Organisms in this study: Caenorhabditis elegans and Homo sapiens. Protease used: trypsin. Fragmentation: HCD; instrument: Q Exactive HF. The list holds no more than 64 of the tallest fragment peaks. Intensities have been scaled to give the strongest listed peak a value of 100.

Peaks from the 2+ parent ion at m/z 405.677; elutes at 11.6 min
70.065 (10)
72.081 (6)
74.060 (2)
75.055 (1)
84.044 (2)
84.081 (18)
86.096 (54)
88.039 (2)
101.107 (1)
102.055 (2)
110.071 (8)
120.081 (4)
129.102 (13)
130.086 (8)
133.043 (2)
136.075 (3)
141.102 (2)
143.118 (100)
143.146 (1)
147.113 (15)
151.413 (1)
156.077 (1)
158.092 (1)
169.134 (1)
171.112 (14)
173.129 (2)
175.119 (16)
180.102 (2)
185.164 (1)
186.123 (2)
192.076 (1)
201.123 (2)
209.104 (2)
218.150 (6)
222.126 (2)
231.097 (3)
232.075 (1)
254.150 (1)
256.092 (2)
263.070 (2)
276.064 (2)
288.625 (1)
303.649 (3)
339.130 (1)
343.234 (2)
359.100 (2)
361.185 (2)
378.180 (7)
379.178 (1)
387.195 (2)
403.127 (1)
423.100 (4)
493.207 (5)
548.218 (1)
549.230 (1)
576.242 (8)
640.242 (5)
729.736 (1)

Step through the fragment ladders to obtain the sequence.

Precursor (2+) at m/z 405.677: neutral mass 809.339 Da.

The y ladder begins at 19.018 (water plus a proton) and is read from the C-terminus:
y1 147.113: +128.095 = K
y2 218.150: +71.037 = A
y3 378.180: +160.030 = C(+57.02)
y4 493.207: +115.027 = D
y5 640.242: +147.035 = M(+15.99)
What remains between the final y ion and the whole peptide (MH+)? 170.10 = a gap that could be A + V, or G + L/I

Putting the steps together: (170.10 Da)M[Oxidation]DC[Carbamidomethyl]AK. This is not a full sequence.

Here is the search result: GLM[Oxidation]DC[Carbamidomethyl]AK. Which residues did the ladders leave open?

170.10: GL, 170.106 by calculation
Calculated mass 809.341 Da; observed 809.339 Da.

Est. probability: 0.99
Fragment assignments: Imm-K-NH3 (84.081), Imm-L/I (86.096), Imm-D (88.039), Imm-K (101.107), y1-H2O (129.102), y1-NH3 (130.086), Imm-C(cam) (133.043), a2 (143.118), y1 (147.113), b2 (171.112), y2-NH3 (201.123), y2 (218.150), C[Carbamidomethyl]A internal (232.075), b3-CH4SO (254.150), M[Oxidation]D internal (263.070), DC[Carbamidomethyl] internal (276.064), y3 (378.180), M[Oxidation]DC[Carbamidomethyl] internal (423.100), y4 (493.207), y5-CH4SO (576.242), y5 (640.242)